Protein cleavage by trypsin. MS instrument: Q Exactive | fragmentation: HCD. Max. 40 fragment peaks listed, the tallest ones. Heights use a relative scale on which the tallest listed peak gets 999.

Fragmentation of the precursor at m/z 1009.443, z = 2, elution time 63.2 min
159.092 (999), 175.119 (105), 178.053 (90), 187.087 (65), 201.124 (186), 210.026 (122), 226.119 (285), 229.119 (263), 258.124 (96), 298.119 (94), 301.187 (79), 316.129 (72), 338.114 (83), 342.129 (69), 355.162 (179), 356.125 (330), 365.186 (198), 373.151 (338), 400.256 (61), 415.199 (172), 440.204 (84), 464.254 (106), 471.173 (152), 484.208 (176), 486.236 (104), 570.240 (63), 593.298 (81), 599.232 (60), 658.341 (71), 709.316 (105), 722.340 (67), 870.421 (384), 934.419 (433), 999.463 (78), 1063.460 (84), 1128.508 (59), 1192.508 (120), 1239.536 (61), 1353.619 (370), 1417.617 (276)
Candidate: VEWADPQEEPDEEVM[Oxidation]AK (confidence 99%)
PTMs: oxidation on M15
Backbone bonds with an ion: 11 of 16
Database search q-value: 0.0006
Residues whose order the peaks leave open: V1-E2, P6-Q7, P10-D11, M15-K17
Marked peaks:
159.092 999 Imm-W
175.119 105 none
178.053 90 none
187.087 65 none
201.124 186 a2
210.026 122 none
226.119 285 PQ internal
229.119 263 b2
258.124 96 WA internal
298.119 94 EW-H2O internal
301.187 79 y3-CH4SO
316.129 72 EW internal
338.114 83 none
342.129 69 EPD internal
355.162 179 PQE internal
356.125 330 none
365.186 198 y3
373.151 338 WAD internal
400.256 61 y4-CH4SO
415.199 172 b3
440.204 84 none
464.254 106 y4
471.173 152 EEPD internal
484.208 176 PQEE internal
486.236 104 b4
570.240 63 PDEEV internal
593.298 81 y5
599.232 60 none
658.341 71 y6-CH4SO
709.316 105 y12++
722.340 67 y6
870.421 384 y8-CH4SO
934.419 433 y8
999.463 78 y9-CH4SO
1063.460 84 y9
1128.508 59 y10-CH4SO
1192.508 120 y10
1239.536 61 none
1353.619 370 y12-CH4SO
1417.617 276 y12